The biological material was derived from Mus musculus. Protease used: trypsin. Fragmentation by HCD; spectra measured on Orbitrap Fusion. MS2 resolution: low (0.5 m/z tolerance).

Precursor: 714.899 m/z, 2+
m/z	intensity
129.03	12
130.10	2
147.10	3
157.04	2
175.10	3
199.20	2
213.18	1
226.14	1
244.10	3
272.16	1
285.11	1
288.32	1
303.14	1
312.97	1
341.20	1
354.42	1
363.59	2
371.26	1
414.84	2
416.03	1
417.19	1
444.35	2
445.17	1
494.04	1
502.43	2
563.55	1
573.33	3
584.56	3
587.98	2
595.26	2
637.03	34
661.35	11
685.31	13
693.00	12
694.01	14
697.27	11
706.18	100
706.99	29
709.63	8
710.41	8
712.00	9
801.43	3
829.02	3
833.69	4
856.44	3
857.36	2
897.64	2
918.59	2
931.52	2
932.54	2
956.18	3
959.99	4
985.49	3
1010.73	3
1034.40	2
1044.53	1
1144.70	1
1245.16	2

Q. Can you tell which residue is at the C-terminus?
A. Arginine, i.e. R.

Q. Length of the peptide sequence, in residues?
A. It has 11 residues.

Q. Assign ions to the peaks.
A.
175.10  y1
573.33  y4
685.31  y5-NH3
706.18  prec-H2O²⁺
710.41  b6-NH3
856.44  b7
985.49  b8

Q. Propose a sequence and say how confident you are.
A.
  QRTLVEEERLR | almost certain, 99%